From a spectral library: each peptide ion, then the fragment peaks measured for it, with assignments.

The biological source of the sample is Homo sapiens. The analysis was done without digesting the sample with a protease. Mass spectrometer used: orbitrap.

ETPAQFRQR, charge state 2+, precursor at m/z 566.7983
112.0876=0.01 <imm R-NH3>
129.1028=0.02
169.0975=0.01
175.1195=0.04 <y1+>
185.0923=0.02
187.1084=0.01
203.1027=0.02 <a2+>
213.0868=0.01 <b2-H2O+>
303.1771=0.01 <y2+>
574.3304=0.01
589.3219=0.01 <y4-NH3+>
657.3652=0.01
717.3806=0.02 <y5-NH3+>
788.4138=0.02 <y6-NH3+>
791.3757=0.01
820.4397=0.02
885.4717=0.13 <y7-NH3+>
902.4917=0.18 <y7+>
958.4730=0.01 <b8+>
959.5213=0.03
976.4817=0.01
986.5203=0.01 <y8-NH3+>
1003.5458=0.11 <y8+>
1034.5256=0.03
1070.5500=0.01
1088.5625=0.06
1096.5652=0.02
1114.5776=0.24
1132.5869=1.00 <prec+>
Confidence in the match: confident, 99%

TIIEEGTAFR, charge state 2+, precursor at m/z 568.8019
84.0449=0.04 <imm E-H2O>
84.0818=0.05
85.0296=0.02
86.0972=0.46 <imm L/I>
101.0716=0.06
102.0556=0.04 <imm E>
104.0713=0.03
104.1077=0.04
110.0718=0.03
112.0874=0.03 <imm R-NH3>
115.0870=0.02
120.0814=0.13 <imm F>
129.1027=0.07
132.1026=0.05
136.0762=0.06
159.1130=0.02
173.1285=0.04
175.1194=0.14 <y1+>
183.1128=0.03
184.0738=0.03
185.0932=0.02
187.1081=0.06
187.1443=1.00 <a2+>
199.1810=0.03
201.1237=0.12
215.1392=0.53 <b2+>
219.0608=0.25
226.1187=0.04
239.0443=0.03
243.1347=0.11 <internal IE>
243.1548=0.02
285.2289=0.05
315.1785=0.02
328.2239=0.03 <b3+>
387.1319=0.07
393.1334=0.05
395.1245=0.62
400.2306=0.05
411.1362=0.04
411.7435=0.04
412.1381=0.22
413.1313=0.36
438.1803=0.03
454.2474=0.06
455.2600=0.08
460.1893=0.05
476.2655=0.36 <y4-H2O+>
522.2448=0.05
550.2379=0.03
551.2990=0.33 <y5+>
613.3671=0.04
662.3287=0.02 <y6-H2O+>
680.3364=0.38 <y6+>
684.4077=0.06
759.4106=0.02
787.2714=0.17
791.3707=0.08 <y7-H2O+>
809.3796=0.58 <y7+>
812.4619=0.02
907.4791=0.02
909.5141=0.04
922.4618=0.92 <y8+>
1071.6046=0.06
1135.6045=0.53
Confidence in the match: confident, 99%